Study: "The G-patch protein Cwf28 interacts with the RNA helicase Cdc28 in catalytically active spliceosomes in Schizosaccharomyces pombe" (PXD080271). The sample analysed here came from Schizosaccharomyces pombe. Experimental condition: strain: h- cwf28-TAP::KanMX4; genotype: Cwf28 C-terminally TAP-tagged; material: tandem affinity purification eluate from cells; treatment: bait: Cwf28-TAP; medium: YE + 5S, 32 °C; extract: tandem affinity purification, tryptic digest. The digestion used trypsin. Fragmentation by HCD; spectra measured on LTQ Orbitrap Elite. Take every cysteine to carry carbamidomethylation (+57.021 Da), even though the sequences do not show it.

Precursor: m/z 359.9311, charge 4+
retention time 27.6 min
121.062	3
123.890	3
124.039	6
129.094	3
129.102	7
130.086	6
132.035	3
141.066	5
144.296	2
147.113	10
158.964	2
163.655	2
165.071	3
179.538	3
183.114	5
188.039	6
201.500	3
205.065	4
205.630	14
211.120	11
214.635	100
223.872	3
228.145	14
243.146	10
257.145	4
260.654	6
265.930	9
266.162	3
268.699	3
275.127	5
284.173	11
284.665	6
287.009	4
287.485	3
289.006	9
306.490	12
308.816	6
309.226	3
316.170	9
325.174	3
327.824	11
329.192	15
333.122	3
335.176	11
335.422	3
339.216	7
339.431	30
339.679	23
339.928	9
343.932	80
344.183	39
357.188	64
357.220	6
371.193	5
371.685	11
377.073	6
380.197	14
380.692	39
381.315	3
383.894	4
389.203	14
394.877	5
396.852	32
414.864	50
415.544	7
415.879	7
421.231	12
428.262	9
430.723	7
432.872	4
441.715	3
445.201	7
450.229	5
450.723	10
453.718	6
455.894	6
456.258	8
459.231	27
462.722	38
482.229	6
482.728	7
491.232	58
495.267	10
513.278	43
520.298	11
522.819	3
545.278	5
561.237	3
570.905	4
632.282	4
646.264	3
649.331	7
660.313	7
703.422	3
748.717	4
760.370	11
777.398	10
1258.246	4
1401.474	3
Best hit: AREVGM[+15.9949]QEVHHK (99%)
Modified residues: oxidation on M6
Intensity explained: 55%
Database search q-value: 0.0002
Protein match: Elongator complex protein 3 (elp3, O14023)
Precursor neutral mass: 1435.695 Da
Residues the ladder does not order: none
Peak assignments: {"147.113": "y1", "284.173": "y2", "421.231": "y3", "211.120": "y3++", "520.298": "y4", "260.654": "y4++", "325.174": "y5++", "777.398": "y6", "389.203": "y6++", "462.722": "y7++", "308.816": "y7+++", "491.232": "y8++", "327.824": "y8+++", "455.894": "y11+++", "228.145": "b2", "357.188": "b3", "456.258": "b4", "513.278": "b5", "257.145": "b5++", "660.313": "b6", "129.102": "y1-H2O", "130.086": "y1-NH3", "266.162": "y2-H2O", "316.170": "y5-H2O++", "760.370": "y6-NH3", "380.197": "y6-H2O++", "380.692": "y6-NH3++", "430.723": "y7-CH4SO++", "453.718": "y7-H2O++", "459.231": "y8-CH4SO++", "482.229": "y8-H2O++", "495.267": "b5-H2O", "329.192": "a3", "428.262": "a4", "343.932": "precursor-CH4SO++++", "205.065": "internal GM[+15.9949]", "275.127": "internal HH", "333.122": "internal GM[+15.9949]Q", "344.183": "precursor-CH4SO++++ isotope"}